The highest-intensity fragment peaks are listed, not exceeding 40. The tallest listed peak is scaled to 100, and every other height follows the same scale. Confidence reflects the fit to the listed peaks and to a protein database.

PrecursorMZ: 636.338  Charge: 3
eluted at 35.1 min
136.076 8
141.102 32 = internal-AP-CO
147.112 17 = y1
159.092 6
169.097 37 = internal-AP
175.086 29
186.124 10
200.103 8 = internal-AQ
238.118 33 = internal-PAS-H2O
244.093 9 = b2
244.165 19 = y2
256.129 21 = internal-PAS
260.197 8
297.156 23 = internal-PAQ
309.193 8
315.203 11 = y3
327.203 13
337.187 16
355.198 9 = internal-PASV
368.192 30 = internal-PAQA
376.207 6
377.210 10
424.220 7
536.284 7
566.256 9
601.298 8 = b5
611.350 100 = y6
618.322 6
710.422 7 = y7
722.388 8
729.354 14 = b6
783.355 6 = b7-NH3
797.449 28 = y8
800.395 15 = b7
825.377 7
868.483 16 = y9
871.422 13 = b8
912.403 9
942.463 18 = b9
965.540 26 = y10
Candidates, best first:
* DQTK(cam)AQAAAPASVPAQAPK, likely, 70%
* another sequence or form, unlikely, 30%
Precursor neutral mass: 1905.992 Da

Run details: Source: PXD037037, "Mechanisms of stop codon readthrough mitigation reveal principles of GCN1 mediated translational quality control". The study covers Caenorhabditis elegans and Homo sapiens. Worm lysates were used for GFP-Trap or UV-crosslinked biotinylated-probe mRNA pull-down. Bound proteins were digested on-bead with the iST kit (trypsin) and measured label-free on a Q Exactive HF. Proteins were cut into peptides with trypsin. How were the spectra acquired? On Q Exactive HF, using HCD.